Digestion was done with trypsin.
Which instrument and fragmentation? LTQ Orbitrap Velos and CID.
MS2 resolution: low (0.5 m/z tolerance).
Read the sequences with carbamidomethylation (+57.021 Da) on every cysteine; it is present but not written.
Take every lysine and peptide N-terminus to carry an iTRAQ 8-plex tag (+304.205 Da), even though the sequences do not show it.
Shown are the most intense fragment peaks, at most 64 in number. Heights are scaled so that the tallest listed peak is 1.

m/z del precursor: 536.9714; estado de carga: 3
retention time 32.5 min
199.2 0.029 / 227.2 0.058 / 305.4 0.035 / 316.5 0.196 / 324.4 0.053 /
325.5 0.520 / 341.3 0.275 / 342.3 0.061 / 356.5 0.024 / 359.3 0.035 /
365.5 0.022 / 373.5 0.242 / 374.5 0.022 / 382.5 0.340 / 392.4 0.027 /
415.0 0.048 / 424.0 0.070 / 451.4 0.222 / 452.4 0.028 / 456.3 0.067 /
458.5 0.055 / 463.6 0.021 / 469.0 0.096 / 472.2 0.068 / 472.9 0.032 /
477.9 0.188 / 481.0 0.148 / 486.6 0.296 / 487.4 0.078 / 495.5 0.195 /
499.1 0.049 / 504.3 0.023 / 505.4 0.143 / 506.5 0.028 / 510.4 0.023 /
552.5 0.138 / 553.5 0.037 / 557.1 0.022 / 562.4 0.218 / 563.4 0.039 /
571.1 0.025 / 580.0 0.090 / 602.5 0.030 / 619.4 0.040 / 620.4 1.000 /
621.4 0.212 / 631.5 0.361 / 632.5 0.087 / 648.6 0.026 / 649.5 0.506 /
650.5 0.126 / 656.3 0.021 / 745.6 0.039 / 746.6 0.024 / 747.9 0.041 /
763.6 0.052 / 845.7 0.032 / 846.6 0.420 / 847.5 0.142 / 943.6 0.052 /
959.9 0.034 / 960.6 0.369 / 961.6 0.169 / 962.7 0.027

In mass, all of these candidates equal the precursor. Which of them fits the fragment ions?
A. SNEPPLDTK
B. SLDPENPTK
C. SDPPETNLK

SLDPENPTK, candidate B. Matched b and y ions: 5 for A, 12 for B and 2 for C.

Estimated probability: 0.99
Marked peaks: y3^2 (325.5), b4^2 (359.3), y4-H2O^2 (373.5), y4^2 (382.5), b1 (392.4), b5^2 (424.0), y1 (451.4), y1+i (452.4), b6^2 (481.0), y6-H2O^2 (486.6), y6^2 (495.5), b2 (505.4), b2+i (506.5), y2 (552.5), y2+i (553.5), b8^2 (580.0), b3-H2O (602.5), b3 (620.4), b3+i (621.4), y3-H2O (631.5), y3 (649.5), y3+i (650.5), y4-H2O (745.6), y4-H2O+i (746.6), y4 (763.6), b5 (846.6), b5+i (847.5), b6-NH3 (943.6), b6 (960.6), b6+i (961.6)